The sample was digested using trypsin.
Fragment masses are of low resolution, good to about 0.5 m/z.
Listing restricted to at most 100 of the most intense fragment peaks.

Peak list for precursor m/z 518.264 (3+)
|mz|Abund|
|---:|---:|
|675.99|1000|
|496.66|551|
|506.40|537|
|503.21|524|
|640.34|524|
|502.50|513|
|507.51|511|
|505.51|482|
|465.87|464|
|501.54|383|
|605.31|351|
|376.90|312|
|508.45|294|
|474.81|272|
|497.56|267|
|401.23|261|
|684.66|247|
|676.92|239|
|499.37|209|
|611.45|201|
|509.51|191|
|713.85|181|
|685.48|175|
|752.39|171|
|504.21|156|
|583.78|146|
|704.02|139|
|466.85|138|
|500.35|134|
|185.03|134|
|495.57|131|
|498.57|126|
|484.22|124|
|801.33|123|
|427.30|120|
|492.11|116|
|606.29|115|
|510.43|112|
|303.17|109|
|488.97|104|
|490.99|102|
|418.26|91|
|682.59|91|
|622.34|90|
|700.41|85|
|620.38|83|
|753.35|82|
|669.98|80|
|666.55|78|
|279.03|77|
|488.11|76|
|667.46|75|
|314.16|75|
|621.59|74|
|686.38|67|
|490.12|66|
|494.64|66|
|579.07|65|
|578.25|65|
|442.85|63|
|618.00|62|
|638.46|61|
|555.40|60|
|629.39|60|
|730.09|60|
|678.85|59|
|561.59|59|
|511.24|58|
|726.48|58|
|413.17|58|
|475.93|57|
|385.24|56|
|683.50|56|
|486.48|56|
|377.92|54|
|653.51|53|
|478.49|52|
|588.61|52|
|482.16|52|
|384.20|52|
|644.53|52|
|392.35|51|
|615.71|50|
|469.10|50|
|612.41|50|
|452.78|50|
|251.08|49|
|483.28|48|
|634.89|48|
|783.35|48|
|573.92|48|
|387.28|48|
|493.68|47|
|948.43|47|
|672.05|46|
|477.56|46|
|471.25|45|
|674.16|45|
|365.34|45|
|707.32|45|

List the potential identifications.
ALEVTDATFVEETK
Match probability: 0.99

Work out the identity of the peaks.
b2 at 185.03, y5^2 at 303.17, b3 at 314.16, y6^2 or y3 at 376.90, b8^2 at 401.23, b4 at 413.17, y7^2 at 427.30, b9-18^2 at 465.87, b9^2 at 474.81, y4 at 506.40, y5 at 605.31, y5 13C at 606.29, y11-18^2 or b6-18 at 611.45, y11^2 at 620.38, b6 at 629.39, b7 at 700.41, b13^2 at 704.02, y6 at 752.39, y6 13C at 753.35, b8 at 801.33, b9 at 948.43

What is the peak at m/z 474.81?
Ion: b9^2. m/z: 474.81. Corresponds to the first 9 residues (ALEVTDATF), charge 2+.

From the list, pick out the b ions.
b2, b3, b4, b6, b7, b8, b9 and b13.

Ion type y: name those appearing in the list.
y4, y5, y6, y7 and y11.